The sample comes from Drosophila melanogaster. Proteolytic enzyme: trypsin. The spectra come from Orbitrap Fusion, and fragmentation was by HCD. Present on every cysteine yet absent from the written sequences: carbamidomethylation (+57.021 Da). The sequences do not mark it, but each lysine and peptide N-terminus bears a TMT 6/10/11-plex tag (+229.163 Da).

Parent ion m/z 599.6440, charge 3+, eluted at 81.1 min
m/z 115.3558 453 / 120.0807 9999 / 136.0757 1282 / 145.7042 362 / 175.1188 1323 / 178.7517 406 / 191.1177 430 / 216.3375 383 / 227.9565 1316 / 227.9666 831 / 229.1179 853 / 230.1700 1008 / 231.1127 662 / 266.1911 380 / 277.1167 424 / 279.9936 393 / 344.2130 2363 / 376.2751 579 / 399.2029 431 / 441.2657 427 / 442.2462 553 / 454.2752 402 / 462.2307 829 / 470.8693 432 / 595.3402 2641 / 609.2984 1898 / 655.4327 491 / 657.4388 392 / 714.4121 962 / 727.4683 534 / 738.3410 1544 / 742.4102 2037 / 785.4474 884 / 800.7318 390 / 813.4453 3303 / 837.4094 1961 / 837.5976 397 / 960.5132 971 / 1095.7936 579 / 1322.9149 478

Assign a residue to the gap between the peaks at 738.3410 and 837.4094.
The spacing comes out at 99.0684. That corresponds to valine (V), residue mass 99.0684.

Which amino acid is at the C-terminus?
It is arginine (R).

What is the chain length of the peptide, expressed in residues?
Residue count: 14.

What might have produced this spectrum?
NPPGFAFVEFESAR
Certainty: 0.99

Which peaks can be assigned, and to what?
120.0807  imm F
175.1188  y1
229.1179  internal VE
230.1700  tag ion
277.1167  internal EF
344.2130  b1
399.2029  internal PPGF
441.2657  b2
462.2307  y4
595.3402  b4
609.2984  y5
714.4121  a5
738.3410  y6
742.4102  b5
785.4474  a6
813.4453  b6
837.4094  y7
960.5132  b7

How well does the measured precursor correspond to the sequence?
We calculate m/z 599.6438, so the error is +0.3 ppm.